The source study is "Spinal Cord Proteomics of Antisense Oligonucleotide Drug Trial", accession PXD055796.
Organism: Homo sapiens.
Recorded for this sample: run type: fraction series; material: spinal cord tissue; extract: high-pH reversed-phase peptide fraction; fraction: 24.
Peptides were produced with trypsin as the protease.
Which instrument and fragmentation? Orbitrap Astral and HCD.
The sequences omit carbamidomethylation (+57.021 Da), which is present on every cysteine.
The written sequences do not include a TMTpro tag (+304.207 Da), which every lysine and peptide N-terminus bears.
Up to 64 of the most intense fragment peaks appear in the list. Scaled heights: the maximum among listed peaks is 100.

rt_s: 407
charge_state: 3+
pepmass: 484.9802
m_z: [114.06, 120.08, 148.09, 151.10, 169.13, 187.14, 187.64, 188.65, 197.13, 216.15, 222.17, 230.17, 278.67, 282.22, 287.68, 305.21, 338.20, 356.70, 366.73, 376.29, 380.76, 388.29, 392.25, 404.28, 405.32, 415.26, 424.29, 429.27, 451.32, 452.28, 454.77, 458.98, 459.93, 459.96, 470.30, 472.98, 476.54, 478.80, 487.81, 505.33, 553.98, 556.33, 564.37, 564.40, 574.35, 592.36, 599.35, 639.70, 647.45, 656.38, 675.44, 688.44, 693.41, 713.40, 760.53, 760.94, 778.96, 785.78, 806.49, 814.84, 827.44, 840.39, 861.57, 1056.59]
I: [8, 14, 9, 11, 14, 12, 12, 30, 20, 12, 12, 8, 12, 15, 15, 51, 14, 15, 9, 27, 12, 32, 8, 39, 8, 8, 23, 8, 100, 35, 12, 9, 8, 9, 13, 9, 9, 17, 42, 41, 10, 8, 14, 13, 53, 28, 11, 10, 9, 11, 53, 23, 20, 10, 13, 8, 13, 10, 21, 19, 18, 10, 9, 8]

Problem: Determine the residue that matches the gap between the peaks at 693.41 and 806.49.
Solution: The spacing comes out at 113.08. That corresponds to leucine or isoleucine (L/I), residue mass 113.08.

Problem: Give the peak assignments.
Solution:
451.32,y1
564.40,y2
647.45,y3
760.53,y4
380.76,y4++
861.57,y5
404.28,b1
505.33,b2
592.36,b3
693.41,b4
806.49,b5
574.35,b3-H2O
376.29,a1
564.37,a3
305.21,whole tag

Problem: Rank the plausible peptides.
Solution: VTSTLT[-18.0106]IK [very likely, 90%]

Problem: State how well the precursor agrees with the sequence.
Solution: Calculation gives m/z 484.9809, hence an error of -1.4 ppm.

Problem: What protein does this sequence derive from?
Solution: Immunoglobulin heavy constant mu (IGHM, P01871), residues 178 to 185 (shared; other genes: 1).

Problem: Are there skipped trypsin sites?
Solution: No, none.